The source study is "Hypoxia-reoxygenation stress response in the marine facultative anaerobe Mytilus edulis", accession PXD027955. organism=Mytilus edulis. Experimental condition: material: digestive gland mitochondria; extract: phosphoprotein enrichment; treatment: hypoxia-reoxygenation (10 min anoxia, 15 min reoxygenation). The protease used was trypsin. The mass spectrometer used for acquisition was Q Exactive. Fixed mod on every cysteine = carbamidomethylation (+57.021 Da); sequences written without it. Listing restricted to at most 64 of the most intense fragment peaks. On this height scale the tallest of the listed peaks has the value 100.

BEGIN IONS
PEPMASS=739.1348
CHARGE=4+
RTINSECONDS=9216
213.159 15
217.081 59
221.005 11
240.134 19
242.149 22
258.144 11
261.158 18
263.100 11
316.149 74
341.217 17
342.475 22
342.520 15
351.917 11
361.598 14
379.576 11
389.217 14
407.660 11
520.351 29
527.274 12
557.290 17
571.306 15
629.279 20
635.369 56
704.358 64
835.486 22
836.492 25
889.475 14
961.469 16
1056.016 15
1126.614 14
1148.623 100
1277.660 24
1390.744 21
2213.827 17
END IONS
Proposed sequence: TDVLQFLAESMAEKLEPSESIDFLLK
Match confidence: 90%
Modifications: none
Calculated mass: 2952.5042 Da
Share of listed intensity explained: 73%
Precursor neutral mass: 2952.510 Da
Order not fixed by the main ion series: T1-D2, L4-Q5, L7-K14, P17-E19, S20-I21, F23-K26
Peak labels: 213.159 -> int VL, 217.081 -> b2, 240.134 -> int EK-H2O, 242.149 -> int LQ, 258.144 -> int EK, 261.158 -> int FL, 263.100 -> int DF, 316.149 -> b3, 341.217 -> int VLQ, 389.217 -> int LQF, 520.351 -> y4, 557.290 -> b5, 629.279 -> int PSESID, 635.369 -> y5, 704.358 -> b6, 835.486 -> y7, 1148.623 -> y10, 1277.660 -> y11, 1390.744 -> y12